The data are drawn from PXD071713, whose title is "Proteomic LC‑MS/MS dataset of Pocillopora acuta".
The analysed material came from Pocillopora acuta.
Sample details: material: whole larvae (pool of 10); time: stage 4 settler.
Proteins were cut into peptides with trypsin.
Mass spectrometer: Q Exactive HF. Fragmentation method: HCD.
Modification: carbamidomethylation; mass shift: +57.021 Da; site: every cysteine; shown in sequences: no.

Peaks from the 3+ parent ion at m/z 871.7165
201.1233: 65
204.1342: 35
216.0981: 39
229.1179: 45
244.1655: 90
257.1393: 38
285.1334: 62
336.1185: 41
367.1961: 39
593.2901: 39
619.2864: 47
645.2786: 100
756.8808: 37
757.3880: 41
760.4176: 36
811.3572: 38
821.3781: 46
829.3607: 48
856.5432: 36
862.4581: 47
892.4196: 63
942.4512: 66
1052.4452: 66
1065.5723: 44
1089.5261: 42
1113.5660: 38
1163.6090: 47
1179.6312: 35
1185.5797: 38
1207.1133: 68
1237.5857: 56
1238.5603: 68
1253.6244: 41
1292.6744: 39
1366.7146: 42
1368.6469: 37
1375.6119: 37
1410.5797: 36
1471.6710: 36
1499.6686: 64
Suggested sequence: HFSCLPSLFNGDWCATTHDYGK (confidence 99%)
Chemical formula: C116H161N31O35S2
Error: +2.4 ppm
Bond coverage: 14 of 21
Observed mass: 2612.128 Da
Residues whose order the peaks leave open: S3-L5, P6-S7, G11-D12, H18-D19, G21-K22
Explained peaks:
201.1233: 65 internal-SL
204.1342: 35 y_2
216.0981: 39 none
229.1179: 45 none
244.1655: 90 none
257.1393: 38 a_2
285.1334: 62 b_2
336.1185: 41 internal-DYG
367.1961: 39 y_3
593.2901: 39 b_10-H2O++
619.2864: 47 y_5
645.2786: 100 b_5
756.8808: 37 none
757.3880: 41 none
760.4176: 36 none
811.3572: 38 b_7-H2O
821.3781: 46 y_7
829.3607: 48 b_7
856.5432: 36 none
862.4581: 47 none
892.4196: 63 y_8
942.4512: 66 b_8
1052.4452: 66 y_9
1065.5723: 44 none
1089.5261: 42 b_9
1113.5660: 38 none
1163.6090: 47 none
1179.6312: 35 none
1185.5797: 38 none
1207.1133: 68 none
1237.5857: 56 none
1238.5603: 68 y_21++
1253.6244: 41 none
1292.6744: 39 none
1366.7146: 42 none
1368.6469: 37 none
1375.6119: 37 b_12
1410.5797: 36 y_12
1471.6710: 36 none
1499.6686: 64 none